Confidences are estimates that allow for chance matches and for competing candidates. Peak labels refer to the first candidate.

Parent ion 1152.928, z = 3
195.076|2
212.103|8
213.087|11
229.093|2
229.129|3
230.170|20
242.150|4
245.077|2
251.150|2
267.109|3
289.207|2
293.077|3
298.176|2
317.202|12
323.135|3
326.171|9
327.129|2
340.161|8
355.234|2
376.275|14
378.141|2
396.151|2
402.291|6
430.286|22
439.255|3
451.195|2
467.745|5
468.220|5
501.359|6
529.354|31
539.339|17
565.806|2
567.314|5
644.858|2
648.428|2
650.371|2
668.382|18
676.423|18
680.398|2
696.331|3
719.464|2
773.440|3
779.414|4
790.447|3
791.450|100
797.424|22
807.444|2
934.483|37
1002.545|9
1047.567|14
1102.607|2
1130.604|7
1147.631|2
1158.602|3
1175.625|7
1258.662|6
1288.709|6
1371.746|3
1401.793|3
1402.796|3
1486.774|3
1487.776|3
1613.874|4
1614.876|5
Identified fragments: 791.450: b5, 934.483: y5, 529.354: b3, 430.286: b2, 797.424: y4, 230.170: intact tag, 668.382: y3, 676.423: b4, 539.339: y2, 376.275: y1, 1047.567: y6, 317.202: b1, 213.087: int DP, 1002.545: b7, 326.171: int PDI, 340.161: int PNQ, 212.103: int PN, 1130.604: b8, 1175.625: y7, 501.359: a3, 1288.709: y8, 1258.662: b9, 402.291: a2, 1614.876: y11 isotope, 467.745: y5++, 567.314: int PDILQ, 468.220: int PNQQ, 1613.874: y11, 779.414: y4-H2O, 242.150: int QL, 696.331: int PNQQLD, 267.109: int HE, 1158.602: y7-NH3, 773.440: b5-H2O, 439.255: int PDIL, 1371.746: b10, 1486.774: b11, 1487.776: b11 isotope, 1402.796: y9 isotope, 1401.793: y9, 327.129: int DPN, 650.371: y3-H2O, 1102.607: a8, 355.234: int ILQ, 648.428: a4, 807.444: y11++, 245.077: int DE, 251.150: int IH, 229.093: int NN, 378.141: int HEE-H2O, 396.151: int HEE, 289.207: a1, 644.858: y8++, 680.398: int PDILQI
Suggested sequence: [TMT6plex]-SLVFDPNQQLDENNPDILQIHEEYK[TMT6plex]
Match probability: 99%
Elemental formula: C148[13C]8H240N36[15N]2O50
Intensity explained: 95%
Bonds covered: 20 of 24
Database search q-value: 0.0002

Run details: Source species: Drosophila melanogaster. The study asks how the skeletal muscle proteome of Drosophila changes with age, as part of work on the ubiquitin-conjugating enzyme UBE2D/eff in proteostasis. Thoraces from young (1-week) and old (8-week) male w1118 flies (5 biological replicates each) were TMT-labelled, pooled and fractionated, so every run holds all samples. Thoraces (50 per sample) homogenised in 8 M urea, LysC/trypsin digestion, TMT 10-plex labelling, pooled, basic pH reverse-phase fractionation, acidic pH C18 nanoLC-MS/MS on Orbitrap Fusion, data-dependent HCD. The sample: run type: fraction series; strain: w1118; material: thorax (skeletal muscle), male; mixed conditions: age 1 week and 8 weeks; fraction: 14. Digestion was done with trypsin. These are HCD spectra acquired on Orbitrap Fusion.